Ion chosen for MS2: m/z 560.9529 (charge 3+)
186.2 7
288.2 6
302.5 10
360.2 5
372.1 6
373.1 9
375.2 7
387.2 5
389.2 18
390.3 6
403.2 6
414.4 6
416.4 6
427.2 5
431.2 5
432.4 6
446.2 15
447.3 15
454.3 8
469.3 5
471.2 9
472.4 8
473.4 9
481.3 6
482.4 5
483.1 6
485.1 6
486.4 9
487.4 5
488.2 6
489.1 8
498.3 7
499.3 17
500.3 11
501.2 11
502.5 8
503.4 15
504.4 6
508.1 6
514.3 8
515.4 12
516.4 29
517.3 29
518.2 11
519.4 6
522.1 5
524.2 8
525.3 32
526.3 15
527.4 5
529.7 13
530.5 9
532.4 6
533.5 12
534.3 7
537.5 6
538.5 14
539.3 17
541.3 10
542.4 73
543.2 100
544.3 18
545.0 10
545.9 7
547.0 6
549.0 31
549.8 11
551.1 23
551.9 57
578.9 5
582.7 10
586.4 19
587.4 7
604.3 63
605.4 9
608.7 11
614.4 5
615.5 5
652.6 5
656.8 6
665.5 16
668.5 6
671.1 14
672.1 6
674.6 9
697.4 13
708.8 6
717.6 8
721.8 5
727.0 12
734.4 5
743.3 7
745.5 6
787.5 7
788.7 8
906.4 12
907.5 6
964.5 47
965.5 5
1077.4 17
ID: YGILSAEDDISQTLR (prob. 99%)
Formula: C72H117N19O27; Matched intensity: 26%; Cleavages seen: 8 of 14; Protein: Small ribosomal subunit protein uS4 (rps4, A0A558G966); Location: 82-96; Species: Haloferax volcanii; Neutral mass: 1679.837 Da
What each peak is:
* 288.2 = y2
* 389.2 = y3
* 390.3 = y3 13C
* 447.3 = b4
* 499.3 = y4-18
* 516.4 = b5-18
* 517.3 = y4
* 518.2 = y4 13C
* 582.7 = b11(2+)
* 586.4 = y5-18
* 587.4 = y5-18 13C
* 604.3 = y5
* 674.6 = y12(2+)
* 697.4 = b13(2+)
* 717.6 = y6
* 734.4 = b7
* 964.5 = b9
* 965.5 = b9 13C
* 1077.4 = b10

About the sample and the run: Sample: Haloferax volcanii. Conditions of this sample: strain: H66; genotype: wild type; material: cells; extract: cytosolic fraction; medium: Hv-Ca medium with uracil; time: exponential phase (OD650 0.6-0.74). Proteins were subjected to digestion with trypsin. Instrument: LTQ Orbitrap Velos (fragmentation by CID). Fragment tolerance: 0.5 m/z.